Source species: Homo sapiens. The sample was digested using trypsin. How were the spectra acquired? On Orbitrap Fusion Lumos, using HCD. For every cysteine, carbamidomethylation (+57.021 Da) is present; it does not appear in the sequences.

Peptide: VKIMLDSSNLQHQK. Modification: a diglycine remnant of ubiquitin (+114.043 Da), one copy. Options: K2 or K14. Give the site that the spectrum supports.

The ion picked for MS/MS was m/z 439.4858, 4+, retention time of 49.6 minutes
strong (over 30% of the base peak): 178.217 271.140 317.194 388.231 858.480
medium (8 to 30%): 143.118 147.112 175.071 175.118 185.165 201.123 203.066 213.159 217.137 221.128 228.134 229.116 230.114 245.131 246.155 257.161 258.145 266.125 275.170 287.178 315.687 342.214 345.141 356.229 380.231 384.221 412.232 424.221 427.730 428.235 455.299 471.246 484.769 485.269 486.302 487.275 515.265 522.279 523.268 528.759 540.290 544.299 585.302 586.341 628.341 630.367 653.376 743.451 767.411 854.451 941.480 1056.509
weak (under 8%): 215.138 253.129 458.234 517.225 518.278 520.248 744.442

Evidence: y3 at 412.232, b3 at 455.299 and b4 at 586.341. Fits K2. Does not fit K14. Modification site K2, peptide VK[GG]IMLDSSNLQHQK.

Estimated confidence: high
Ion assignments: y1 147.11; y2-H2O 257.16; y2-NH3 258.15; y2 275.17; b2 342.21; y3 412.23; y7^2+ 427.73; b3 455.30; y8^2+ 471.25; internal K[GG]IM 487.28; y9-NH3^2+ 520.25; y4-H2O 522.28; y4-NH3 523.27; y9^2+ 528.76; y4 540.29; y10^2+ 585.30; b4 586.34; y5 653.38; y6 767.41; y7 854.45; y8 941.48; y9 1056.51